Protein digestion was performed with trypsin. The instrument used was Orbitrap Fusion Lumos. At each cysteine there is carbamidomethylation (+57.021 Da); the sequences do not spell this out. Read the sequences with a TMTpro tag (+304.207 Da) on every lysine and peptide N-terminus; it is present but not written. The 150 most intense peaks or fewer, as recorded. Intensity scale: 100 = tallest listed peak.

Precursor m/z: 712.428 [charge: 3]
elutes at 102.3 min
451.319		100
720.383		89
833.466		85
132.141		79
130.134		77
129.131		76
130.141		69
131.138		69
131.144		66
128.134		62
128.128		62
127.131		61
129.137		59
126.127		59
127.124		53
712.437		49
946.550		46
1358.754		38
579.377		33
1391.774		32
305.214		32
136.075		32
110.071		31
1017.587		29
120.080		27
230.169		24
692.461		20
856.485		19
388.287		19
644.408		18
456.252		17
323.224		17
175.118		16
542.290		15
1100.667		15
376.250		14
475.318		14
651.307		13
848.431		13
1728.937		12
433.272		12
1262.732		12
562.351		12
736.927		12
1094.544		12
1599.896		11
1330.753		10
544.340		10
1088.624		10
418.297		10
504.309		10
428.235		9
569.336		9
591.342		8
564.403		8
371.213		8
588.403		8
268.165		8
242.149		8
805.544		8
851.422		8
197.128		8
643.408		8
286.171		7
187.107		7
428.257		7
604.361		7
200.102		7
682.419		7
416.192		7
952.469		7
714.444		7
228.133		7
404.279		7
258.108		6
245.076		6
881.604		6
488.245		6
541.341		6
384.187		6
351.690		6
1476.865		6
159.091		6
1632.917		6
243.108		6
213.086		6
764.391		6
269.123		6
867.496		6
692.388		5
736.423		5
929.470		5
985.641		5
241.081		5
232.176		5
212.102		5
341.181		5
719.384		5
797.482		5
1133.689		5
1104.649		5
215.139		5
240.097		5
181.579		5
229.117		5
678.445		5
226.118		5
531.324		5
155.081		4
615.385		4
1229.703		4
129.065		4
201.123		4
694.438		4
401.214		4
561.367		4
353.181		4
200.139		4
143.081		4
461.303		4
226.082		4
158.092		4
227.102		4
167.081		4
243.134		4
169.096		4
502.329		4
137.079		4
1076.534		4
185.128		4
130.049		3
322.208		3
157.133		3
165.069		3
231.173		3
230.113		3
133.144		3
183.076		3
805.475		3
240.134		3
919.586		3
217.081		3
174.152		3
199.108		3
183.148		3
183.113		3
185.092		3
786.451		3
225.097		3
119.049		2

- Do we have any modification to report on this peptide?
  None to report.

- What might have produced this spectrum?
  QASEILAAQNLLQK (confidence 99%)

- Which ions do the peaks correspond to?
  126.127 (tag reporter) | 127.124 (tag reporter) | 127.131 (tag reporter) | 128.128 (tag reporter) | 128.134 (tag reporter) | 129.131 (tag reporter) | 129.137 (tag reporter) | 130.134 (tag reporter) | 130.141 (tag reporter) | 131.138 (tag reporter) | 131.144 (tag reporter) | 132.141 (tag reporter) | 133.144 (tag reporter) | 305.214 (cleaved tag) | 433.272 (b1) | 451.319 (y1) | 504.309 (b2) | 561.367 (y2-H2O) | 562.351 (y2-NH3) | 579.377 (y2) | 591.342 (b3) | 692.388 (a4) | 692.461 (y3) | 720.383 (b4) | 805.475 (a5) | 805.544 (y4) | 833.466 (b5) | 919.586 (y5) | 946.550 (b6) | 1017.587 (b7) | 1088.624 (b8)

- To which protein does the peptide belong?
  Uveal autoantigen with coiled-coil domains and ankyrin repeats (Uaca, Q8CGB3), residues 1098 to 1111.

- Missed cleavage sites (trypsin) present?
  No, none.

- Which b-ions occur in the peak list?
  b1, b2, b3, b4, b5, b6, b7 and b8.